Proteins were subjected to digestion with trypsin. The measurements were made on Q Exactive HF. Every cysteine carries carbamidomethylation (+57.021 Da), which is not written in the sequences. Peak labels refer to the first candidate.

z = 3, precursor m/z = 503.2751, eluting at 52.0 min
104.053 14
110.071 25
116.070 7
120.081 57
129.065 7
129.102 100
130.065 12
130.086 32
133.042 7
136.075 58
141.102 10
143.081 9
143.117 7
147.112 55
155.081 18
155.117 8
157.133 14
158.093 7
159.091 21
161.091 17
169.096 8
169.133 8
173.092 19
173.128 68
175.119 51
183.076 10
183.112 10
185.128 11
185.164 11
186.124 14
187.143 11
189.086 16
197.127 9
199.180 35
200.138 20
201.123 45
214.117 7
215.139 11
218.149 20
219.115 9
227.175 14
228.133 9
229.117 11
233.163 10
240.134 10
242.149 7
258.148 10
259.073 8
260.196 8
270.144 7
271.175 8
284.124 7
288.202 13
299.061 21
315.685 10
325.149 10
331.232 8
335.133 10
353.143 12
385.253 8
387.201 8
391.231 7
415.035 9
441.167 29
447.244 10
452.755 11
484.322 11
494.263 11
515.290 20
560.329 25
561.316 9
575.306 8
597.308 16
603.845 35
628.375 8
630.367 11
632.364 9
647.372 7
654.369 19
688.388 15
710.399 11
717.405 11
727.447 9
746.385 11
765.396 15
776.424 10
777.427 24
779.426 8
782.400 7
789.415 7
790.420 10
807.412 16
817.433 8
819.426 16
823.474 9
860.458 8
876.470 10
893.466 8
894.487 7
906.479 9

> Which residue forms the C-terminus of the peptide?
Lysine (K)

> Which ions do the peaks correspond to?
| m/z | ion |
|---|---|
| 147.112 | y1 |
| 218.149 | y2 |
| 331.232 | y3 |
| 447.244 | y7 2+ |
| 560.329 | y9 2+ |
| 603.845 | y10 2+ |
| 654.369 | y11 2+ |
| 129.102 | y1-H2O |
| 130.086 | y1-NH3 |
| 200.138 | y2-H2O |
| 201.123 | y2-NH3 |
| 183.076 | b2-H2O |
| 284.124 | b3-H2O |
| 173.092 | a2 |
| 561.316 | internal RYQL |
| 136.075 | imm. Y |

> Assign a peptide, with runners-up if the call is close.
1. EATSILDRYQLAK: confident

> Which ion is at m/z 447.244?
That's y7 2+ at m/z 447.244, in other words the last 7 residues (DRYQLAK), charge 2+.

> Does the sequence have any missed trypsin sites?
Missed sites: 1, after R8.